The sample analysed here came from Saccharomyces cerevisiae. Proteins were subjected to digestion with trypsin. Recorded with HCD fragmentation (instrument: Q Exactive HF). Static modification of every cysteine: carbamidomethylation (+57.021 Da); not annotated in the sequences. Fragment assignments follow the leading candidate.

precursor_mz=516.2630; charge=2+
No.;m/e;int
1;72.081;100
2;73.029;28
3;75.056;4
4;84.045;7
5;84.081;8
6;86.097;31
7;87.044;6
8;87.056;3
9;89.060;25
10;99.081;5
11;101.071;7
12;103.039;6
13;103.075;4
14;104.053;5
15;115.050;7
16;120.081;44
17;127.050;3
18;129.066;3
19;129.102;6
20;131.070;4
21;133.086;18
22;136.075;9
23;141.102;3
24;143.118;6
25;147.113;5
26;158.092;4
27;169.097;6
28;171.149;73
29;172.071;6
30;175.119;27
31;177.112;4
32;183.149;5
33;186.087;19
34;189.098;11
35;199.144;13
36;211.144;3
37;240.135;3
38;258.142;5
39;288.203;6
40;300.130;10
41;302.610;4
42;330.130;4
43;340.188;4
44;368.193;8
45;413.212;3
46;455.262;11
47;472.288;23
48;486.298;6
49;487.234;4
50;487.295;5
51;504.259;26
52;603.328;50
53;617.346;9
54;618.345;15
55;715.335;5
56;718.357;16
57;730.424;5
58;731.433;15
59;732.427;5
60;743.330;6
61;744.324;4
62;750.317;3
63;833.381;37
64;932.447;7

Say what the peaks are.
{"Imm-V": 72.081, "Imm-L/I": 86.097, "Imm-M": 104.053, "y1-NH3": 158.092, "a2": 171.149, "y1": 175.119, "b2": 199.144, "y2": 288.203, "internal VDD": 330.130, "y4-NH3": 455.262, "y4": 472.288, "y5": 603.328, "y6": 718.357, "b7": 744.324, "y7": 833.381, "y8": 932.447}

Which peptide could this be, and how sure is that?
1. VVDDMPSLR (confidence 99%)

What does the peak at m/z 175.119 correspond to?
The signal at m/z 175.119 is annotated y1: the last residue (R), charge 1+.

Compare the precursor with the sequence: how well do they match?
The error is -0.3 ppm, given a calculated m/z of 516.2631.

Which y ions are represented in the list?
y1, y2, y4, y5, y6, y7 and y8.